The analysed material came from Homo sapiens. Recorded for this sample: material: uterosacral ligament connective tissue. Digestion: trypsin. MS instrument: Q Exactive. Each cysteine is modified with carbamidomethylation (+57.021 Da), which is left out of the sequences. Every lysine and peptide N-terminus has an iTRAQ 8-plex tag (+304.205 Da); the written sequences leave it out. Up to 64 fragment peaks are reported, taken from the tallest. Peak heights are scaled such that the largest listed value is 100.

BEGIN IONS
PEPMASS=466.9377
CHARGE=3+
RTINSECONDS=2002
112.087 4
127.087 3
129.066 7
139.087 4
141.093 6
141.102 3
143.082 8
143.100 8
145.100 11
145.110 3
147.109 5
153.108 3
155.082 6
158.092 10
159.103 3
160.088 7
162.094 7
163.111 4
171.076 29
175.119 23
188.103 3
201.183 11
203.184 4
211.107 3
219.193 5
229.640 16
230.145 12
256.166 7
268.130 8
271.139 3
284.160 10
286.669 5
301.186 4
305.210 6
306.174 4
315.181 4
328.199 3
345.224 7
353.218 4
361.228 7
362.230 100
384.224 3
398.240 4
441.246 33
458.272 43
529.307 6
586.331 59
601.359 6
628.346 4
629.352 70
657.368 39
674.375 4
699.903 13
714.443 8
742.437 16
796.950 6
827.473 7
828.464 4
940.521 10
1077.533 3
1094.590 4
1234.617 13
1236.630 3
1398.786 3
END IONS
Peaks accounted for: 175.119: y1, 345.224: y3, 458.272: y4, 229.640: y4^2, 529.307: y5, 586.331: y6, 657.368: y7, 827.473: y9, 940.521: y10, 362.230: b1, 629.352: b4, 742.437: b5, 158.092: y1-NH3, 328.199: y3-NH3, 441.246: y4-NH3, 601.359: a4, 714.443: a5, 699.903: precursor^2, 129.066: internal AG, 143.082: internal P[Oxidation]G-CO, 171.076: internal P[Oxidation]G, 211.107: internal PP[Oxidation], 268.130: internal PP[Oxidation]G, 284.160: internal P[Oxidation]GL, 112.087: immonium R-NH3
Rank 1: GPP[Oxidation]GLAGAP[Oxidation]GLR, 90%
PTMs: oxidation on P3 and oxidation on P9
Elemental formula: C54[13C]7H103N18[15N]O18
Calculated mass: 1397.7934 Da
Error: -1.5 ppm
Backbone bonds with an ion: 10 of 11
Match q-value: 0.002
Neutral mass: 1397.791 Da